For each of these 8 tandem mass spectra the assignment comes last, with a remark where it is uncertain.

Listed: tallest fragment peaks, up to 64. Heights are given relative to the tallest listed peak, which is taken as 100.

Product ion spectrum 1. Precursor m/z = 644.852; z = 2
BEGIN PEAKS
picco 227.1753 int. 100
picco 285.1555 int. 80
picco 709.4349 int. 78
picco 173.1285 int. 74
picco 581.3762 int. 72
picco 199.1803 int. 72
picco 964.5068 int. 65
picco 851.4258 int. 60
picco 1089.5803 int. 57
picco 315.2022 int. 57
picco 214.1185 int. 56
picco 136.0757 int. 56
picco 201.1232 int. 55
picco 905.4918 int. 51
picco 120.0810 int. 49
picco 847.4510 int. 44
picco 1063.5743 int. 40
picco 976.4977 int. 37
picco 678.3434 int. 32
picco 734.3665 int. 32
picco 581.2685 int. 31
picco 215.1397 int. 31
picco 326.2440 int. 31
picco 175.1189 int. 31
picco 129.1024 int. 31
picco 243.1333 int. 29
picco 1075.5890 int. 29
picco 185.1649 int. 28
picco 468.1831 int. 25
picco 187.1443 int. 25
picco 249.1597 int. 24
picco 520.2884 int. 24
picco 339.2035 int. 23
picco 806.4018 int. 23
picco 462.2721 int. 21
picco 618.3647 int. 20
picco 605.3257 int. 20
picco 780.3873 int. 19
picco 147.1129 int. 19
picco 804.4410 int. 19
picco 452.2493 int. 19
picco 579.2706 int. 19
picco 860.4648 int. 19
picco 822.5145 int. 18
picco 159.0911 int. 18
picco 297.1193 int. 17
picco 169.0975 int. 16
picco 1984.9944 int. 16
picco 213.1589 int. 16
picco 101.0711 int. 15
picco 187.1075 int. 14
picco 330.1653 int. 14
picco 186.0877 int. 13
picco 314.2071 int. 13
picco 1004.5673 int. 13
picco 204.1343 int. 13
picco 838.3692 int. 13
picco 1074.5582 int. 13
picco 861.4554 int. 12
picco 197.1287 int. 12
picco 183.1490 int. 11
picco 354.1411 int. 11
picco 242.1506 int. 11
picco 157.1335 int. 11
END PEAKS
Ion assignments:
mz,ion
147.11,y1
315.20,y3
462.27,y4
618.36,y6
804.44,y7
905.49,y8
1004.57,y9
1075.59,y10
214.12,b2
285.16,b3
129.10,y1-H2O
201.12,y2-NH3
120.08,imm. F
159.09,imm. W
Best match: VNAVTWGVFPAK [fairly high, 90%]

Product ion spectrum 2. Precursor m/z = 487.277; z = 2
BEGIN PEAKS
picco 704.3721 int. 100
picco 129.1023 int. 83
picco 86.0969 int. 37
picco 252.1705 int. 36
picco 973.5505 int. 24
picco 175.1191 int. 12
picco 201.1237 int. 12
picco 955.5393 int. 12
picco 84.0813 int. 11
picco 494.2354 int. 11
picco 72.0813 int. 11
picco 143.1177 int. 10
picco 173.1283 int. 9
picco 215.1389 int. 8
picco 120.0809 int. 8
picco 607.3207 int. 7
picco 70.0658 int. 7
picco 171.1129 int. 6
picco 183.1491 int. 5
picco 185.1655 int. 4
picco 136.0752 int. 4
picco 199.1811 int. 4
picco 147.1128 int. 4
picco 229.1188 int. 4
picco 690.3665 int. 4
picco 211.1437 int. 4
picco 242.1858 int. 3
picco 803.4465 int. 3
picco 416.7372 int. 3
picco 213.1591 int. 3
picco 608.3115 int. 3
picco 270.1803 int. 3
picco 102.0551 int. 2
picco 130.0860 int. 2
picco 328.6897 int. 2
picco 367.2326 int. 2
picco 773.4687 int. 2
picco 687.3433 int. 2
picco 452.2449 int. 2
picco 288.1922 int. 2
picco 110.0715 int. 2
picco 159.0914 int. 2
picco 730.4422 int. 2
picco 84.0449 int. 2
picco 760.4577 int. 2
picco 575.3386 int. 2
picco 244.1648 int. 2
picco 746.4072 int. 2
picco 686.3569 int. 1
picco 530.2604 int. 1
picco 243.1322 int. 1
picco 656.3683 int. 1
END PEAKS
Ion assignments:
mz,ion
175.12,y1
494.24,y4
607.32,y5
704.37,y6
416.74,y7++
270.18,b2
367.23,b3
686.36,y6-H2O
687.34,y6-NH3
252.17,b2-H2O
242.19,a2
973.55,p
143.12,internal LG-CO
171.11,internal LG
183.15,internal PL-CO
211.14,internal PL
530.26,internal PLGFD
70.07,imm. P
84.08,imm. K-NH3
86.10,imm. L/I
120.08,imm. F
Best match: [Formyl]-LKPLGFDR [fairly high, 90%]

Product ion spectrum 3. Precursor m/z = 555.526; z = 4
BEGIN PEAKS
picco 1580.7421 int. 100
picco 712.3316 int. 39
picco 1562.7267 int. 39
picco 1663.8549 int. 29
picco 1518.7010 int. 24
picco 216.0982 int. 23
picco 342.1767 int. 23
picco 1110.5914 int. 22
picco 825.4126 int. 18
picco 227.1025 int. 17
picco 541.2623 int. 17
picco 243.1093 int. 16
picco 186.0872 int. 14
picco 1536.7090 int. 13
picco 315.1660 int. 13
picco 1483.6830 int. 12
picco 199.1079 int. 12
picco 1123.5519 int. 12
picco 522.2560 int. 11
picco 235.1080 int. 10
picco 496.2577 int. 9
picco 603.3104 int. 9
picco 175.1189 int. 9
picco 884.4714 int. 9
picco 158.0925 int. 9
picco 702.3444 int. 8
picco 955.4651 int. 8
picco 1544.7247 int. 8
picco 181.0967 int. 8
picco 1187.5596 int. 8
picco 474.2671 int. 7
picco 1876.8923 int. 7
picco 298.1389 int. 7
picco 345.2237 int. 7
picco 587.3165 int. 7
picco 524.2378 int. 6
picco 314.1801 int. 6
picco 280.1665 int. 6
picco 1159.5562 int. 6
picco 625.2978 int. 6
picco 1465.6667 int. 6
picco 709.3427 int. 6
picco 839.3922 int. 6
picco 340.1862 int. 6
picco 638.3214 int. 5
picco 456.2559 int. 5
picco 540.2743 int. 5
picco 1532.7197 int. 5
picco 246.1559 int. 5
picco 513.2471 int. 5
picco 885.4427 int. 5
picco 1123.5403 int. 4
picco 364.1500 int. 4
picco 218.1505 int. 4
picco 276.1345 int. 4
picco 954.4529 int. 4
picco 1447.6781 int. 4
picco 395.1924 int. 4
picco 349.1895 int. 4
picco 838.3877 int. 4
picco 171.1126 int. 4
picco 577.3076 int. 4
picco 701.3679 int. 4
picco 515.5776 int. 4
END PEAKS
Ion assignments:
mz,ion
175.12,y1
345.22,y3
474.27,y4
603.31,y5
1483.68,y14
1580.74,y15
186.09,b2
243.11,b3
342.18,b4
540.27,b6
1187.56,b13
456.26,y4-H2O
1465.67,y14-H2O
1562.73,y15-H2O
158.09,a2
314.18,a4
Best match: NAGVPTVPGSDGLLQSTEEAVR and a sodium ion in place of a proton (+21.982 Da), position not fixed by the fragments [fairly high, 90%]

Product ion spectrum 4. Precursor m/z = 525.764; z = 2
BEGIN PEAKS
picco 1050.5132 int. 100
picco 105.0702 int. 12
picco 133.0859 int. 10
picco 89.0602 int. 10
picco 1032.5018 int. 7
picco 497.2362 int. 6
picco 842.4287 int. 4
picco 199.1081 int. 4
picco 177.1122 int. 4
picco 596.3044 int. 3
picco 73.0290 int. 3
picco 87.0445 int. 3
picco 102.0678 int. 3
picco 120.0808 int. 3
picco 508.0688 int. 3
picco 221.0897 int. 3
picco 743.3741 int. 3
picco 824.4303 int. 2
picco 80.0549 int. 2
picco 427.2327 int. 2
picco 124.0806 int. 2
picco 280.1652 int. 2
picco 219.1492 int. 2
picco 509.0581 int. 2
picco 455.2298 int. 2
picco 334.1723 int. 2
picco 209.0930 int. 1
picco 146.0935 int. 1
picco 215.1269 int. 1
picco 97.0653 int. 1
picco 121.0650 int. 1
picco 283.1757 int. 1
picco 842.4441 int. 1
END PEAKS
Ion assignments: -
Best match: none found

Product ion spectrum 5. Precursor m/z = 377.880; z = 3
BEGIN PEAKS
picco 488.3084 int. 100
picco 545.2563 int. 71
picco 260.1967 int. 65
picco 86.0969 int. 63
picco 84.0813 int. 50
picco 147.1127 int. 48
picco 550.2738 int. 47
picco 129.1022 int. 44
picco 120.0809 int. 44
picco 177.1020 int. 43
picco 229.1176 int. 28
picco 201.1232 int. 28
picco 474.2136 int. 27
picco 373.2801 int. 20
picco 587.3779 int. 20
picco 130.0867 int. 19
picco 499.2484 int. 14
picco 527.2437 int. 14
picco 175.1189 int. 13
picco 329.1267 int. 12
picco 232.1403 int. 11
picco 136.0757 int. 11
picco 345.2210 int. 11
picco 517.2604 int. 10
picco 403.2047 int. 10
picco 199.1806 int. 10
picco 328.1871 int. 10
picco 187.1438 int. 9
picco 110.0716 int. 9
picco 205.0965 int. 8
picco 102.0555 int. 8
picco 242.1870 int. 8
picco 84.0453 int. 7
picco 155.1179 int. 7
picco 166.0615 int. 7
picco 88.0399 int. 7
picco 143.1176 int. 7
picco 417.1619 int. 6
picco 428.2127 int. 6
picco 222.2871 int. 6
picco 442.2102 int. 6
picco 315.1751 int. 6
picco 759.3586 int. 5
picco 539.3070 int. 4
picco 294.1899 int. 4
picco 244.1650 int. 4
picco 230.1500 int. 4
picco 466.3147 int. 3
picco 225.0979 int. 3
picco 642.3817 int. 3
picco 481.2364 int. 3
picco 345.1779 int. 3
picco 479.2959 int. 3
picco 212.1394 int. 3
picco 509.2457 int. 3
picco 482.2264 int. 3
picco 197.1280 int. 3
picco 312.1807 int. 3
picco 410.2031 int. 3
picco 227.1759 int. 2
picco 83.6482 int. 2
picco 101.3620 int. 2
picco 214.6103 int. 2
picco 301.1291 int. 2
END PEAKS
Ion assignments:
mz,ion
147.11,y1
260.20,y2
373.28,y3
187.14,y3++
488.31,y4
587.38,y5
294.19,y5++
230.15,b2
345.18,b3
474.21,b4
545.26,b5
759.36,b7
129.10,y1-H2O
130.09,y1-NH3
242.19,y2-H2O
212.14,b2-H2O
527.24,b5-H2O
428.21,b8-NH3++
517.26,a5
199.18,internal IL-CO
201.12,internal DI-CO
227.18,internal IL
229.12,internal DI
328.19,internal VDI
417.16,internal TS[Formyl]EA
84.05,imm. E-H2O
84.08,imm. K-NH3
86.10,imm. L/I
88.04,imm. D
102.06,imm. E
Best match: KTS[Formyl]EAVDILK [fairly high, 85%]; else something unlisted [very low, 15%]

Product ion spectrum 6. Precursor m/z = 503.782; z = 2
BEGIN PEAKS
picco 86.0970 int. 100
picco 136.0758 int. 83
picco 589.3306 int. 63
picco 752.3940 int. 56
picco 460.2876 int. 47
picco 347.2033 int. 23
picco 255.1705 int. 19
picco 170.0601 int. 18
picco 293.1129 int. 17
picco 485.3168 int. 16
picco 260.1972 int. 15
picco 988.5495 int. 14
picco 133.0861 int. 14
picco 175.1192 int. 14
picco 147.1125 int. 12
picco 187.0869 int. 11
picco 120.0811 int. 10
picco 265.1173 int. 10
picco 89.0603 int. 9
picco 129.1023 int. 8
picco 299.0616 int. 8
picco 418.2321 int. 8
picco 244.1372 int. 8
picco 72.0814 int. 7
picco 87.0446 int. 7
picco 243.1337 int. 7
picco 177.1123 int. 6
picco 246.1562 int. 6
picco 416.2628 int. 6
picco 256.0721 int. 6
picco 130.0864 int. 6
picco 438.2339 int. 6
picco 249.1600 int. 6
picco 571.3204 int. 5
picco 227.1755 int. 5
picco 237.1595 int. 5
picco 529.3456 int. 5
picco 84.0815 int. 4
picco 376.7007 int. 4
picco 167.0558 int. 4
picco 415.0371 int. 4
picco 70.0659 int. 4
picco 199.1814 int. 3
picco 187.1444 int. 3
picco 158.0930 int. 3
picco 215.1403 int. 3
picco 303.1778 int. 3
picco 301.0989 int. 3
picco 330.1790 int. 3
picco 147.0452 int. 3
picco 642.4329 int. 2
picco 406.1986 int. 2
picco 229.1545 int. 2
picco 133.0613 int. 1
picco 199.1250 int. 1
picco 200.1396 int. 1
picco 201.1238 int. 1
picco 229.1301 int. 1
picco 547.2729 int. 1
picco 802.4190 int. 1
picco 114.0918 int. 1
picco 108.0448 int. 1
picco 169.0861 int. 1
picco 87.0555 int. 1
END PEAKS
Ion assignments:
mz,ion
175.12,y1
246.16,y2
347.20,y3
460.29,y4
589.33,y5
752.39,y6
376.70,y6++
255.17,b2
418.23,b3
547.27,b4
158.09,y1-NH3
229.13,y2-NH3
330.18,y3-NH3
571.32,y5-H2O
237.16,b2-H2O
114.09,a1
227.18,a2
187.14,internal LT-CO
215.14,internal LT
243.13,internal EL
265.12,internal YE-CO
293.11,internal YE
406.20,internal LYE
86.10,imm. L/I
136.08,imm. Y
Best match: [Formyl]-ILYELTAR [fairly high, 85%]; else something unlisted [very low, 15%]

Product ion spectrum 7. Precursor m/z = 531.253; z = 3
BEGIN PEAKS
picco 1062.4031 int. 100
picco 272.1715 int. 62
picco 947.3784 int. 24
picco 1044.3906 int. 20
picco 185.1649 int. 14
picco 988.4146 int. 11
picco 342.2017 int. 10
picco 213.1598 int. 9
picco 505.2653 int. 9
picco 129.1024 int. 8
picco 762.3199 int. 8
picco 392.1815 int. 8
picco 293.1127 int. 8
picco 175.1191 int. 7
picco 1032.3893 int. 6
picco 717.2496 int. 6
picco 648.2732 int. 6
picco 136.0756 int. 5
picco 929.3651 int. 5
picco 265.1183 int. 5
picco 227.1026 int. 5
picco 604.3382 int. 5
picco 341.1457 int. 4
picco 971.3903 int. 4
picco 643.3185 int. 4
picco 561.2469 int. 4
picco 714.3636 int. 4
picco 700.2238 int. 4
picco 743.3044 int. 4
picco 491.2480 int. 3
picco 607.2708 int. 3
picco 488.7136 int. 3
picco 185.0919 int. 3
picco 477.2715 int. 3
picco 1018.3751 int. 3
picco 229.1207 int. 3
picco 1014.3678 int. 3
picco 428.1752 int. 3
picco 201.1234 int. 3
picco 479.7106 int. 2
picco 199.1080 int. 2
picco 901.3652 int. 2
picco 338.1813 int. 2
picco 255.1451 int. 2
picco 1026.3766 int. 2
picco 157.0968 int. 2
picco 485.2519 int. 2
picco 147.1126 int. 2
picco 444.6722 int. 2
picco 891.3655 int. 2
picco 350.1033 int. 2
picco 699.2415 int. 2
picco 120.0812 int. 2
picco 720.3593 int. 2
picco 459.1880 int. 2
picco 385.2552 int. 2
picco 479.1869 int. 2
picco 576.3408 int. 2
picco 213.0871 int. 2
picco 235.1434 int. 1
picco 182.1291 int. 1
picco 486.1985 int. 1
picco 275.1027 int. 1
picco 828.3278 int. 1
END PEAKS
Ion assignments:
mz,ion
175.12,y1
272.17,y2
561.25,y4
648.27,y5
762.32,y6
891.37,y7
988.41,y8
213.16,b2
342.20,b3
505.27,b4
604.34,b5
255.15,y2-NH3
971.39,y8-NH3
486.20,y8-NH3++
185.16,a2
477.27,a4
576.34,a5
341.15,internal PEN
392.18,internal VEY
428.18,internal PENS
491.25,internal VEYV
717.25,internal PENSC[Propionamide]D
136.08,imm. Y
Best match: IVEYVPENSC[Propionamide]DPR [medium, 75%]; else something unlisted [very low, 25%]

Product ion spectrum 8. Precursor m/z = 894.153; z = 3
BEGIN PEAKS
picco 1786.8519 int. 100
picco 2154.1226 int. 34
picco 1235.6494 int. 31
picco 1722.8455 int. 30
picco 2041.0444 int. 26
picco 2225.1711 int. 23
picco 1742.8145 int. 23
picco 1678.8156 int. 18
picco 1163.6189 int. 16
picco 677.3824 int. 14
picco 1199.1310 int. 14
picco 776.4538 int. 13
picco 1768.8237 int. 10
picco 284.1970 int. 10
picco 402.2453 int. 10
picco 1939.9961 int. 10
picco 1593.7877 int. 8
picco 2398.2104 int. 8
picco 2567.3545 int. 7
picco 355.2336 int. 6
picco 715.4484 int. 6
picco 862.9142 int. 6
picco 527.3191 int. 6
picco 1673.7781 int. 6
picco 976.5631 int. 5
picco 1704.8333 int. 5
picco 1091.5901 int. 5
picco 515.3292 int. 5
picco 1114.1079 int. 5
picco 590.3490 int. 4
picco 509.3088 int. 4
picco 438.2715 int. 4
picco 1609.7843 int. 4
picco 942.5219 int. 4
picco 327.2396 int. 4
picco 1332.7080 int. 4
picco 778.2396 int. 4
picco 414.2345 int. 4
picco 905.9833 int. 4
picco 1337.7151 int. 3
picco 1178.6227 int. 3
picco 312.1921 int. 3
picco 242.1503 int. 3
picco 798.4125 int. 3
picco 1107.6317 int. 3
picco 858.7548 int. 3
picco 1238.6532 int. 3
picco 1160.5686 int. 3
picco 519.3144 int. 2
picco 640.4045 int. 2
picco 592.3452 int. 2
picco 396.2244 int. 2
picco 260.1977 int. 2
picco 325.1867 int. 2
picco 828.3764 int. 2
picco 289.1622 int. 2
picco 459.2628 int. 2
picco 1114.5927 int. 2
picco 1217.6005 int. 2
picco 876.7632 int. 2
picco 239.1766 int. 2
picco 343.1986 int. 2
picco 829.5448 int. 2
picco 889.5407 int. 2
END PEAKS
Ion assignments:
mz,ion
260.20,y2
519.31,y5
590.35,y6
677.38,y7
776.45,y8
889.54,y9
976.56,y10
1091.59,y11
1178.62,y12
1235.65,y13
1940.00,y20
2041.04,y21
2154.12,y22
2225.17,y23
1163.62,y24++
1199.13,y25++
2567.35,y27
284.20,b3
355.23,b4
527.32,b6
640.40,b7
1332.71,b14
438.27,b5-H2O
509.31,b6-H2O
327.24,a4
242.15,internal LQ
343.20,internal GIAT
Best match: LGIATALTEALQAGIGSDSLVSASTALK and a sodium ion in place of a proton (+21.982 Da), position not fixed by the fragments [fairly high, 90%]

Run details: Sampled organism(s): Arabidopsis thaliana. Digestion protease: trypsin. Data were collected on Q Exactive HF. Multiply charged fragments may be listed at their singly charged m/z, since the data were charge-deconvoluted.